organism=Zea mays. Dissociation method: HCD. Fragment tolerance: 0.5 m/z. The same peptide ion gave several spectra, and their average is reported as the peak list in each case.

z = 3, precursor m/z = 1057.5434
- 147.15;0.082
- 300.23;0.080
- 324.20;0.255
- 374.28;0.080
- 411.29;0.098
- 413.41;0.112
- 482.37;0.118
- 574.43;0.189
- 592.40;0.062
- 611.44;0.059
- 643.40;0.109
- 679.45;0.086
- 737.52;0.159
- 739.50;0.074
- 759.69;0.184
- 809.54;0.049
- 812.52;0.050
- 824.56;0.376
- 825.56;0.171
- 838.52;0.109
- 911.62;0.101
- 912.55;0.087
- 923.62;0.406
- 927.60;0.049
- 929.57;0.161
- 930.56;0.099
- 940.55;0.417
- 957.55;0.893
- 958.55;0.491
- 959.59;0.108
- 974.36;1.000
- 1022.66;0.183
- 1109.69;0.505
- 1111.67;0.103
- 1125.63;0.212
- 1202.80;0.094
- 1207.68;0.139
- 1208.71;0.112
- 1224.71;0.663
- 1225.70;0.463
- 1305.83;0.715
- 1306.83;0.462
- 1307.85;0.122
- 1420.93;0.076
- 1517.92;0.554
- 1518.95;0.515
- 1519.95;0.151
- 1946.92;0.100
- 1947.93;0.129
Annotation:
147.15 → y1 +K
374.28 → y3 +NL
574.43 → y5 +LS
737.52 → y6 +Y
824.56 → y7 +S
923.62 → y8 +V
1022.66 → y9 +V
1109.69 → y10 +S
1305.83 → y12 +PV
1420.93 → y13 +D
1517.92 → y14 +P
759.69 → y14(2+)
974.36 → y19(2+)
324.20 → b2 +WH
411.29 → b3 +S
482.37 → b4 +A
957.55 → b8
1125.63 → b10 +PA
1224.71 → b11 +V
611.44 → b5-H2O
739.50 → b6-H2O
940.55 → b8-NH3
929.57 → a8
1207.68 → y24(2+) or b11-NH3
825.56 → y7 isotope
958.55 → b8 isotope
1225.70 → b11 isotope
1306.83 → y12 isotope
1518.95 → y14 isotope
Call: WHSAFQSIPAVPSGTSPDPVSVVSYLSNLK (prob. 99%)
Mods: none; Chemical formula: C145H220N36O44; Share of listed intensity explained: 84%